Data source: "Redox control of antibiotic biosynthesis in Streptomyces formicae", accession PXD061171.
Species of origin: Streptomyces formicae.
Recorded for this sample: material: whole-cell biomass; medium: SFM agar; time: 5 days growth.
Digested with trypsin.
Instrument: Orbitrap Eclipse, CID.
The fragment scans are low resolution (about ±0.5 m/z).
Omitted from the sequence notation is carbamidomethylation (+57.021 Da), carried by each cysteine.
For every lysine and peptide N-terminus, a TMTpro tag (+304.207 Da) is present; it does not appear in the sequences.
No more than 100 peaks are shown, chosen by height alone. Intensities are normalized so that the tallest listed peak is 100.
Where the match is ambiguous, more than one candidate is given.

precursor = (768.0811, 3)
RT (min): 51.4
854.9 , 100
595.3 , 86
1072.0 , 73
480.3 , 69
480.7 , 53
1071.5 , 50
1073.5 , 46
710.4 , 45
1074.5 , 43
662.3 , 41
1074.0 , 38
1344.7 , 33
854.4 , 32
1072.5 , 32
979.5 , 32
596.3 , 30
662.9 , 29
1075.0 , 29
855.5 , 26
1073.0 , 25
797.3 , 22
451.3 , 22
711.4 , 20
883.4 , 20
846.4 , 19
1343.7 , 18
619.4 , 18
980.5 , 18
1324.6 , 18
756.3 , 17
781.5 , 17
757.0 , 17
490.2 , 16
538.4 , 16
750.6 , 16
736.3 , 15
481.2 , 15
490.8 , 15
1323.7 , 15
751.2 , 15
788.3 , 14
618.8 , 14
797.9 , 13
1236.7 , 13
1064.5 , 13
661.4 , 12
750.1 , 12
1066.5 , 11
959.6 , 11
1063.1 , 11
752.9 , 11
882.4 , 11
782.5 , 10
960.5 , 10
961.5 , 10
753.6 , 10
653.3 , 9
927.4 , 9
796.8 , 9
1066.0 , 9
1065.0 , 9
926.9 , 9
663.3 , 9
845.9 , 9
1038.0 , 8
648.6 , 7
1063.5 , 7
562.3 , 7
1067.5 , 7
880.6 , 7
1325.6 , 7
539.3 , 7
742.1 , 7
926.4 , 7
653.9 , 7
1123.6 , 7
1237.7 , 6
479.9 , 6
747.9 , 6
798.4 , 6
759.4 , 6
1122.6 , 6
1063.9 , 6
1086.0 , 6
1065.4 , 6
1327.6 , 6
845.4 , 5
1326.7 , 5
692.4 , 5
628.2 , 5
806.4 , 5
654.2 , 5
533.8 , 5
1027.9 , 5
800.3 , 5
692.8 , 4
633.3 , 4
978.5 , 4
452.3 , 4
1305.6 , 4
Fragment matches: 451.3 [y1+] | 538.4 [y2+] | 595.3 [y3+] | 710.4 [y4+] | 781.5 [y5+] | 882.4 [y6+] | 979.5 [y7+] | 490.2 [y7++] | 1066.5 [y8+] | 533.8 [y8++] | 1343.7 [y10+] | 959.6 [b6+] | 480.3 [b6++] | 1122.6 [b7+] | 1236.7 [b8+] | 618.8 [b8++] | 1323.7 [b9+] | 662.3 [b9++] | 797.3 [b12++] | 854.9 [b13++] | 883.4 [b14++] | 926.9 [b15++] | 692.4 [y4-H2O+] | 452.3 [y1+ M+1] | 539.3 [y2+ M+1] | 596.3 [y3+ M+1] | 711.4 [y4+ M+1] | 782.5 [y5+ M+1] | 980.5 [y7+ M+1] | 1067.5 [y8+ M+1] | 1237.7 [b8+ M+1]
Putative peptide: RINGVDYNSPTADGSK
Confidence: very high
Modifications: only the fixed ones
Chemical formula: C86[13C]14H162N24[15N]4O33
Monoisotopic mass: 2301.2210 Da
Error: +0.2 ppm
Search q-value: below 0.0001
Source protein: Neutral metalloproteinase (KY5_0630c, A0A291Q2C1)
Position in protein: 466-481
Taxon: Streptomyces formicae
Neutral mass: 2301.221 Da
Order not fixed by the main ion series: R1-D6